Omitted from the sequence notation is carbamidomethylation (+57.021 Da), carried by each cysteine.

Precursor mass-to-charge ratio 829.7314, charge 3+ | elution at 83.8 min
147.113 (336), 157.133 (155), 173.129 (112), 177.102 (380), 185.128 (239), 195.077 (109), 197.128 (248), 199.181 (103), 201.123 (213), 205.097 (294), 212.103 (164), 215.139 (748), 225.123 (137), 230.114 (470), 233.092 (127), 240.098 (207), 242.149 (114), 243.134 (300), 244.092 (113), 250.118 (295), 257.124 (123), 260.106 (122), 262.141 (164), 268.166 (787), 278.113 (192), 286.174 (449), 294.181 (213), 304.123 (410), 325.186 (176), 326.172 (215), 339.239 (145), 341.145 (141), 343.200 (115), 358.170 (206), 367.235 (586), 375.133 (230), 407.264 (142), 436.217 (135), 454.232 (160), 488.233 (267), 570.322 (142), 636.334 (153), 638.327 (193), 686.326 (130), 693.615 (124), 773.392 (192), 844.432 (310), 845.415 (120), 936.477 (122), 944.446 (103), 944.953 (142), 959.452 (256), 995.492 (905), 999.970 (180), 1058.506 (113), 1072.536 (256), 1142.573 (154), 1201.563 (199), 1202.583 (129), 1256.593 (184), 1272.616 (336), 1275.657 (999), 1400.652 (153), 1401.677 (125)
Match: ELTQQMQDIQAEIDAHNDIFK - almost certain, 99%
PTMs: none | Formula: C106H167N29O38S | Calculated mass: 2486.1748 Da | Error: -1.0 ppm | Bonds covered: 11 of 20 | Protein: Utrophin (UTRN, A0AAA9TJR2) | Position in protein: 2492-2512 | Protein's organism: Bos taurus | Observed mass: 2486.172 Da | Residues whose order the peaks leave open: E1-L2, T3-Q5, M6-Q10, A11-E12, N17-D18
Fragment assignments: 215.139 -> a2, 1272.616 -> y11, 147.113 -> y1, 844.432 -> y7, 243.134 -> b2, 959.452 -> y8, 1072.536 -> y9, 375.133 -> int. MQD, 326.172 -> b3-H2O, 294.181 -> y2, 358.170 -> int. TQQ, 773.392 -> y6, 999.970 -> y17-NH3²⁺, 454.232 -> b4-H2O, 636.334 -> y5, 944.953 -> y16²⁺ isotope, 407.264 -> y3, 225.123 -> b2-H2O, 944.446 -> y16²⁺

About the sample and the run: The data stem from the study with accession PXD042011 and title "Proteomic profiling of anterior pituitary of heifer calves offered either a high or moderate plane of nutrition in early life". organism=Bos taurus. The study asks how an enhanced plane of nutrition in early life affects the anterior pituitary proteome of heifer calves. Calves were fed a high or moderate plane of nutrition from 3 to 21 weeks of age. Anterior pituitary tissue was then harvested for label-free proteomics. The sample: material: anterior pituitary; time: 21 weeks of age. The digest was prepared with trypsin. Instrument = Q Exactive HF; fragmentation = HCD.